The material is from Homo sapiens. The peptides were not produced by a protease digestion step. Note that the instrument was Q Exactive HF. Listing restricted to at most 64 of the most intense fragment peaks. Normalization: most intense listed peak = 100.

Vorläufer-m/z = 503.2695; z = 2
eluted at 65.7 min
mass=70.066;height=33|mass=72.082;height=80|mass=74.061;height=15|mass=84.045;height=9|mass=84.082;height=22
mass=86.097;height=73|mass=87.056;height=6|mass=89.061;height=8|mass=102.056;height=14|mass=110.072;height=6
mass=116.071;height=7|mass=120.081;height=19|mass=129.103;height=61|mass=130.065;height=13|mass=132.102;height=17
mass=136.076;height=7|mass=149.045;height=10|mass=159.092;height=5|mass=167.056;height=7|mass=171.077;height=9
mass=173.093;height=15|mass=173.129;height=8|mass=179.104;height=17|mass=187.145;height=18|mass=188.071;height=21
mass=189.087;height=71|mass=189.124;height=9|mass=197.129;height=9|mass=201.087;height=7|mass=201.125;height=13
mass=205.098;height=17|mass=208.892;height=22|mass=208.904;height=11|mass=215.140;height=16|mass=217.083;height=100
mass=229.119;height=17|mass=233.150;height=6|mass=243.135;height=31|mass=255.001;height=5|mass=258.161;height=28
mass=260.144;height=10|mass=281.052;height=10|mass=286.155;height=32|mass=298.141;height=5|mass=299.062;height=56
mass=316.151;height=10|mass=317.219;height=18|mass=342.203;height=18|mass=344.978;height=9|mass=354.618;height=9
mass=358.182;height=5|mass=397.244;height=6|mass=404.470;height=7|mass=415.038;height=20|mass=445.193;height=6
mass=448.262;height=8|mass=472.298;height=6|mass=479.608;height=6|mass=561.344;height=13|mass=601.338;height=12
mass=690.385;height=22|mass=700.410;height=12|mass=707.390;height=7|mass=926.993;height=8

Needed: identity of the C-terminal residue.
Alanine, i.e. A.

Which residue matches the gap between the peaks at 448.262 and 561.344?
Gap of 113.082 observed, consistent with residue mass 113.084 for leucine or isoleucine (L/I).

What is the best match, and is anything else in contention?
SEVELMKVA
Est. probability: 0.99

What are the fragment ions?
b2 217.083 | V immonium 72.082 | L/I immonium 86.097 | a2 189.087 | K-NH3 immonium 84.082 | y6 690.385 | internal-VEL 342.203 | y3 317.219 | E immonium 102.056 | y5 561.344 | b3 316.151 | y2 189.124 | E-H2O immonium 84.045 | y4 448.262 | internal-LMKV 472.298 | b4 445.193 | b3-H2O 298.141

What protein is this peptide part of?
Ornithine decarboxylase (ODC1, P11926), residues 135 to 143.